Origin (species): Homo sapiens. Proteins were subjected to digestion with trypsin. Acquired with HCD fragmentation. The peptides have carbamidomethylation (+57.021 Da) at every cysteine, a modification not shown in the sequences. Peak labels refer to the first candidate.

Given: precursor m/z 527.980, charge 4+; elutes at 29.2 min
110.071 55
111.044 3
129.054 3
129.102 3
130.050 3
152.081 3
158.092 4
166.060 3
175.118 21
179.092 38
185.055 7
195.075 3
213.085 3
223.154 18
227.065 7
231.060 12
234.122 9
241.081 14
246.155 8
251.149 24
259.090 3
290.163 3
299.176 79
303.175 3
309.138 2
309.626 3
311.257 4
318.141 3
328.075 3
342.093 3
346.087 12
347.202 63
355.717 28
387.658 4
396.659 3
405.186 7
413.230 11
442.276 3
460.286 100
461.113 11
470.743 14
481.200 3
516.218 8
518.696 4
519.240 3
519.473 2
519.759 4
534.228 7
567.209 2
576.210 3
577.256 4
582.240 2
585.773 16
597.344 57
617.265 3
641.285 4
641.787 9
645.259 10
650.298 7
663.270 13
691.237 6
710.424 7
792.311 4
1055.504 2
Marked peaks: {"175.118": "y1+ +R", "246.155": "y2+ +A", "347.202": "y3+ +T", "460.286": "y4+ +I", "597.344": "y5+ +H", "299.176": "y5++", "710.424": "y6+ +I", "355.717": "y6++", "413.230": "y7++ +D", "470.743": "y8++ +D", "1055.504": "y9+ +D", "585.773": "y10++ +D", "158.092": "y1-NH3+", "442.276": "y4-H2O+", "577.256": "y10-NH3++", "641.285": "y11-H2O++", "290.163": "b2-H2O+", "405.186": "b3-H2O+", "534.228": "b4-H2O+", "663.270": "b5-H2O+", "792.311": "b6-H2O+", "396.659": "b6-H2O++", "518.696": "b8-H2O++", "576.210": "b9-H2O++", "691.237": "b11-H2O++", "152.081": "a1+", "223.154": "IH-CO internal", "231.060": "DD internal", "241.081": "EE-H2O internal", "251.149": "IH internal", "259.090": "EE internal", "346.087": "DDD internal", "461.113": "DDDD internal", "481.200": "DDIH internal", "110.071": "Imm-H"}
Candidate: (ac)-HKDEEEEDDDDIHITAR, probability 0.99
Modifications: acetylation on the N-terminus; Chemical formula: C85H129N25O38; Matched intensity: 80%; Bonds covered: 10 of 16; Taxon: Homo sapiens; Neutral mass: 2107.891 Da; Order not shown by the fragments: H1-E7